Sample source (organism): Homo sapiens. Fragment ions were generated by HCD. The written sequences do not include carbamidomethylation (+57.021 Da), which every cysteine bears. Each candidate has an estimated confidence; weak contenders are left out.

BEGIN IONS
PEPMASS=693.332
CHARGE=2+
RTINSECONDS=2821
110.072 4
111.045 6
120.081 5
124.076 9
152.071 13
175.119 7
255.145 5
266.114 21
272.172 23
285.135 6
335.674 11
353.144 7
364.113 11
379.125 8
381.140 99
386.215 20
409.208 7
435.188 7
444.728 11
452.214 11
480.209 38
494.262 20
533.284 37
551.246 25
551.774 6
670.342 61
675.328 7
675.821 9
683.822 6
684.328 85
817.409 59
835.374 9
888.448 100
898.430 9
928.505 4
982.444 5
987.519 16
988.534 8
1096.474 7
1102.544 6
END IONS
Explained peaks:
175.119	y1 +R
272.172	y2 +P
386.215	y3 +N
533.284	y4 +F
670.342	y5 +H
817.409	y6 +F
409.208	y6++
888.448	y7 +A
444.728	y7++
987.519	y8 +V
494.262	y8++
1102.544	y9 +D
551.774	y9++
255.145	y2-NH3
266.114	b3-H2O
381.140	b4-H2O
480.209	b5-H2O
551.246	b6-H2O
835.374	b8-H2O
982.444	b9-H2O
684.328	parent-H2O++
285.135	internal FH
110.072	immonium H
120.081	immonium F
Interpretation: [+42.0106]-PGSDVAFHFNPR - firm, 99%
PTMs: acetylation on the N-terminus
Chemical formula: C63H88N18O18
Theoretical neutral mass: 1384.6524 Da
Intensity explained: 84%
Cleavages seen: 9 of 11
Precursor neutral mass: 1384.649 Da